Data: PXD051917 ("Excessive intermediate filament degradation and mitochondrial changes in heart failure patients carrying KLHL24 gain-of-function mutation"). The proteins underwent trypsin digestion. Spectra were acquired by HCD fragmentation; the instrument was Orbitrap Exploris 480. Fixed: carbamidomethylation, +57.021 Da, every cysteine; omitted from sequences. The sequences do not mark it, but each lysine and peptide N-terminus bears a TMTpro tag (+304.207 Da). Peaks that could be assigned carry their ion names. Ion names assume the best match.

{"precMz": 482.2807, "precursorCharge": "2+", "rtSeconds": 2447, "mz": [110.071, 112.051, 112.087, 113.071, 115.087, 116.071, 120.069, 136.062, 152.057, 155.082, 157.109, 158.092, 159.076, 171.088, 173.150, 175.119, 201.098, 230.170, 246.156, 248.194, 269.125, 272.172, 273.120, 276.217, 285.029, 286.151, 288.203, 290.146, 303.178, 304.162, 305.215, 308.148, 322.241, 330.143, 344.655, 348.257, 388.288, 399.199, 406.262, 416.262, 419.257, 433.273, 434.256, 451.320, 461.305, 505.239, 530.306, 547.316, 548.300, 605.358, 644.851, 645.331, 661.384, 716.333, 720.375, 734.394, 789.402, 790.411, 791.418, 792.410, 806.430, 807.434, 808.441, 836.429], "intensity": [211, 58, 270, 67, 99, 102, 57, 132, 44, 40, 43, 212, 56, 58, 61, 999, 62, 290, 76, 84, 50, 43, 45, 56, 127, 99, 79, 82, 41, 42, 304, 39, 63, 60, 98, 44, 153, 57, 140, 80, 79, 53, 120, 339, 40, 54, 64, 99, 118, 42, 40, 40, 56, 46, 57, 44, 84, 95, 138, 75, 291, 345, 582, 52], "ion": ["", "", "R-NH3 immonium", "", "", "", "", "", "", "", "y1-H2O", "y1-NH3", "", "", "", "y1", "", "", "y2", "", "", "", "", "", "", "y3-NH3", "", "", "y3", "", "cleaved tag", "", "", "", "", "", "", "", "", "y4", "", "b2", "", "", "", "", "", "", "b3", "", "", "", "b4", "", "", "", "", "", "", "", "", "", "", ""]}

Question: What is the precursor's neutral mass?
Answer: Neutral mass: 962.547 Da; formula: (m/z − 1.00728) × 2.

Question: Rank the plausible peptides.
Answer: GADLGAR [0.95]